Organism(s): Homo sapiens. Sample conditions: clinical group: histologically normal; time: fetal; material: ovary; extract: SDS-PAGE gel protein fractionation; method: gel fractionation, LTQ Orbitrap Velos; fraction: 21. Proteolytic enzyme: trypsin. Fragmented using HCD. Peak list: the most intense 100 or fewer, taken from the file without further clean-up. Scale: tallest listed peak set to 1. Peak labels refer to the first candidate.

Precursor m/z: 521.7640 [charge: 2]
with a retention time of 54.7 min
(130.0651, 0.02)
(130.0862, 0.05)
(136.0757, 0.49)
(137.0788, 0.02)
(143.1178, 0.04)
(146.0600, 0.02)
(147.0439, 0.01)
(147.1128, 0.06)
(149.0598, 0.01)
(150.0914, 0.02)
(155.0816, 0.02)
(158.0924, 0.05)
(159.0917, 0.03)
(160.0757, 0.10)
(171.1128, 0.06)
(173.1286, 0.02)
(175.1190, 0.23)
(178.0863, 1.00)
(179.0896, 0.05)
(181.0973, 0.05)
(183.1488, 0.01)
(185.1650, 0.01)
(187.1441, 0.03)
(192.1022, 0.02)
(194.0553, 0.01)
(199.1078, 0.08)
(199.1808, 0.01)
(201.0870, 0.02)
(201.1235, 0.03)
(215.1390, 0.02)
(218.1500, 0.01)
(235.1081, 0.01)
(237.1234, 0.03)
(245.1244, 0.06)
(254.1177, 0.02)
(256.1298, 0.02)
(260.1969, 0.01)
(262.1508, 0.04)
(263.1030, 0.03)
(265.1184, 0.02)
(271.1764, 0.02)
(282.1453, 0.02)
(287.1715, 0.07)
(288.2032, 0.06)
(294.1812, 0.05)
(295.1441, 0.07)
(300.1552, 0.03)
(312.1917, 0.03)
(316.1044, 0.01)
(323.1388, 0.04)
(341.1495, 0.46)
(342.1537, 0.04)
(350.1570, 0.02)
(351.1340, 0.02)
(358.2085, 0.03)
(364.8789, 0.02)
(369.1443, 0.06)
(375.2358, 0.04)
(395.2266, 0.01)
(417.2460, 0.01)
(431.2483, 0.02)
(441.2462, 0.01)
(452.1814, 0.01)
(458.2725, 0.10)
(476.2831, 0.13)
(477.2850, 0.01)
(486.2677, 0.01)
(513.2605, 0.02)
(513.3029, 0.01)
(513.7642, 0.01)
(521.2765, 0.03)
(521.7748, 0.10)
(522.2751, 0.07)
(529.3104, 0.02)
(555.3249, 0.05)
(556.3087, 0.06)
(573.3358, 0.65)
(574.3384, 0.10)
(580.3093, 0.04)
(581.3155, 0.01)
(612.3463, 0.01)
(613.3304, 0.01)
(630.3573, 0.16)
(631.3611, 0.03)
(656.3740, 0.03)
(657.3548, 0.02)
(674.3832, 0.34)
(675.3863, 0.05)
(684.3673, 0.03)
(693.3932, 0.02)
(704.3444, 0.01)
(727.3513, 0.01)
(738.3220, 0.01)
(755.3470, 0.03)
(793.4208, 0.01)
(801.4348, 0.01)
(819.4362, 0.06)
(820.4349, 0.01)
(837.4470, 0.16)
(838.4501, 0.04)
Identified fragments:
175.1190: y1 +R
262.1508: y2 +S
375.2358: y3 +I
476.2831: y4 +T
573.3358: y5 +P
287.1715: y5^2
674.3832: y6 +T
837.4470: y7 +Y
369.1443: b2 +(ac)-YY
158.0924: y1-17
245.1244: y2-17
358.2085: y3-17
458.2725: y4-18
555.3249: y5-18
556.3087: y5-17
656.3740: y6-18
657.3548: y6-17
819.4362: y7-18
351.1340: b2-18
452.1814: b3-18
178.0863: a1
341.1495: a2
171.1128: int(TP-28)
173.1286: int(IS-28)
181.0973: int(TP-18)
187.1441: int(TI-28)
199.1078: int(TP)
201.1235: int(IS)
215.1390: int(TI)
237.1234: int(YT-28)
265.1184: int(YT)
282.1453: int(TPT-18)
294.1812: int(PTI-18)
300.1552: int(TPT)
312.1917: int(PTI)
136.0757: imm Y
137.0788: imm Y M+1
179.0896: a1 M+1
342.1537: a2 M+1
477.2850: y4 M+1
574.3384: y5 M+1
675.3863: y6 M+1
820.4349: y7-18 M+1
838.4501: y7 M+1
ID: (ac)-YYTPTISR
Estimated confidence: high
Not ruled out: none found
PTMs: acetylation on the N-terminus; Formula: C48H71N11O15; Error: +0.3 ppm; Backbone bonds with an ion: 7 of 7; Protein: Proteasome subunit beta type-2 (PSMB2, P49721); Location: 146-153; Organism: Homo sapiens; Precursor neutral mass: 1041.513 Da; Order taken from the database: none